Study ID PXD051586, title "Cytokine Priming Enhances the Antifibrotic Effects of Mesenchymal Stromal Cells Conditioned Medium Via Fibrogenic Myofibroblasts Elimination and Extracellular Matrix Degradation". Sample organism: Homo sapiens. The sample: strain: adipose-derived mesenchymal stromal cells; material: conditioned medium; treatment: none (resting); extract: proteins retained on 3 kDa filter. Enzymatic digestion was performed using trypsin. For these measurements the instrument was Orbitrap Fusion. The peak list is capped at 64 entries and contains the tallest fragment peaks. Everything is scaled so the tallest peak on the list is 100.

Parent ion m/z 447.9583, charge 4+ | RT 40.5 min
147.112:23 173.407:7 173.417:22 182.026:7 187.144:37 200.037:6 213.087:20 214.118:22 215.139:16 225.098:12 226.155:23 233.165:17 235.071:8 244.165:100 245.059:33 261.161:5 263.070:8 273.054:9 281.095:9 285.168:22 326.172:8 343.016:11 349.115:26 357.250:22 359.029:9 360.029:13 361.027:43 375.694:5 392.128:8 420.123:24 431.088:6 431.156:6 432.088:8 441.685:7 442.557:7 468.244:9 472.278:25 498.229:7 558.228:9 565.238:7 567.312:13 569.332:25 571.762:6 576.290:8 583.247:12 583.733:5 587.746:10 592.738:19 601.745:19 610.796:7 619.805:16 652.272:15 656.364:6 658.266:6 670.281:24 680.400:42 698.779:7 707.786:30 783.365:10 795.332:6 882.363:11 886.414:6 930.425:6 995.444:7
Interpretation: EC[Carboxymethyl]FLSHKDDSPDLPK
P(correct): 99%
Molecular formula: C77H117N19O28S; Calculated mass: 1787.8036 Da; Explained intensity: 39%; Bond coverage: 9 of 14; Protein: Albumin (ALB, P02769); Organism: Bos taurus; Measured neutral mass: 1787.804 Da; Stretches of unproven order: E1-L4, H6-K7
Peak labels:
| m/z | ion |
|---|---|
| 147.11 | y1 |
| 244.17 | y2 |
| 357.25 | y3 |
| 472.28 | y4 |
| 569.33 | y5 |
| 285.17 | y5²⁺ |
| 656.36 | y6 |
| 886.41 | y8 |
| 576.29 | y10²⁺ |
| 619.81 | y11²⁺ |
| 226.16 | y2-H2O |
| 610.80 | y11-H2O²⁺ |
| 273.05 | b2-H2O |
| 420.12 | b3-H2O |
| 558.23 | b9-H2O²⁺ |
| 601.75 | b10-H2O²⁺ |
| 707.79 | b12-H2O²⁺ |
| 263.07 | a2 |
| 326.17 | int. PDL |